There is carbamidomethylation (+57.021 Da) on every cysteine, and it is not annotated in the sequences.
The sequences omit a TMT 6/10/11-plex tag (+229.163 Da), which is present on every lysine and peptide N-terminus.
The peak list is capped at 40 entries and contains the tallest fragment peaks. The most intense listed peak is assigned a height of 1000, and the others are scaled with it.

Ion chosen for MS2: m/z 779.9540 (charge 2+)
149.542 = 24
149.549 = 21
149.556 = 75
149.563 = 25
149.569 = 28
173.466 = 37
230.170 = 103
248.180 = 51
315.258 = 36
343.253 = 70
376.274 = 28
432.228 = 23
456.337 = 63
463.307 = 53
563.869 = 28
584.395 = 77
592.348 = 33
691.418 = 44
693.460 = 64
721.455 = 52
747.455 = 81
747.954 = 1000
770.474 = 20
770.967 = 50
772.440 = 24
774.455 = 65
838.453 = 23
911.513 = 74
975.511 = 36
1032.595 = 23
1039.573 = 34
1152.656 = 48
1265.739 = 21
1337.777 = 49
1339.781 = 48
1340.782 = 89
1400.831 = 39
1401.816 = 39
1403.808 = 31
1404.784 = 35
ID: ILQHM[Oxidation]VESK [99%]
Elemental formula: C63[13C]8H121N15[15N]2O19S
Precursor error: -1.3 ppm
Protein: UTP--glucose-1-phosphate uridylyltransferase (CTHT_0053750, G0SBJ0)
Species: Chaetomium thermophilum
Order not fixed by the main ion series: none
Fragment assignments:
376.27: y1
463.31: y2
592.35: y3
691.42: y4
838.45: y5
975.51: y6
343.25: b1
456.34: b2
584.40: b3
721.46: b4
774.46: y5-CH4SO
911.51: y6-CH4SO
1039.57: y7-CH4SO
1152.66: y8-CH4SO
1032.60: b7-CH4SO
315.26: a1
693.46: a4
747.95: precursor-CH4SO 2+
230.17: tag ion

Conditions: Sample species: Thermochaetoides thermophila. Conditions of this sample: strain: CGMCC 3.17990; material: mycelium; medium: CCM medium; time: 3 days growth; temperature: 30, 50 and 55 °C mixed in one TMT set; fraction: 16. Protein cleavage by trypsin. MS/MS on Q Exactive Plus, fragmentation by HCD.